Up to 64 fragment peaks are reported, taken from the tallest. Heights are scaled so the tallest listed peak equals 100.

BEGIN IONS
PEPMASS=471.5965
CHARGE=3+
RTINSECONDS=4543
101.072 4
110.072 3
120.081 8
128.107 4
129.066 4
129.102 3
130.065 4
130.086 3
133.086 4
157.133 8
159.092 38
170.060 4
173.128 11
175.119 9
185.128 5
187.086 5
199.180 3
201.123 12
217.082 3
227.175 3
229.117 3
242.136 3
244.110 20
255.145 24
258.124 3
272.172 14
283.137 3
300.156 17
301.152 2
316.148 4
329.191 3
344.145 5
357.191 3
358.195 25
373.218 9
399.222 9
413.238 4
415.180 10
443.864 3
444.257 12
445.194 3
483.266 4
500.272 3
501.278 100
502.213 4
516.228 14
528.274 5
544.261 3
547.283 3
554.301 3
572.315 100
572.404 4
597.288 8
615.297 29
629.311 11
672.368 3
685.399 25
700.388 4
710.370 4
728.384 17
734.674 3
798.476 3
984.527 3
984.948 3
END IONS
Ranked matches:
1. VTDIDALIAGATPR (firm)
Modifications: none
Chemical formula: C61H105N17O21
Calculated mass: 1411.7671 Da
Precursor mass error: +0.4 ppm
Share of listed intensity explained: 70%
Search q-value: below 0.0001
Protein match: Histidinol-phosphate aminotransferase (hisC, Q51687)
Residues: 140-153
Neutral mass: 1411.768 Da
Explained peaks:
175.119,y1
272.172,y2
373.218,y3
444.257,y4
501.278,y5
572.315,y6
685.399,y7
798.476,y8
201.123,b2
316.148,b3
544.261,b5
615.297,b6
728.384,b7
255.145,y2-NH3
483.266,y5-H2O
242.136,y5-H2O 2+
554.301,y6-H2O
597.288,b6-H2O
710.370,b7-H2O
173.128,a2
700.388,a7
101.072,internal-AG-CO
129.066,internal-AG
157.133,internal-AL-CO
185.128,internal-AL
199.180,internal-LI-CO
217.082,internal-TD
227.175,internal-LI
229.117,internal-DI
300.156,internal-IDA
301.152,internal-AGAT
344.145,internal-DID
413.238,internal-IDAL
415.180,internal-DIDA
445.194,internal-TDID

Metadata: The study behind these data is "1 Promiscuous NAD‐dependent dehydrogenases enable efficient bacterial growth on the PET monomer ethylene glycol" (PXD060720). This sample is of Paracoccus denitrificans SD1 origin. Enzyme used for proteolysis: trypsin. Instrument and fragmentation method: Orbitrap Exploris 480, HCD.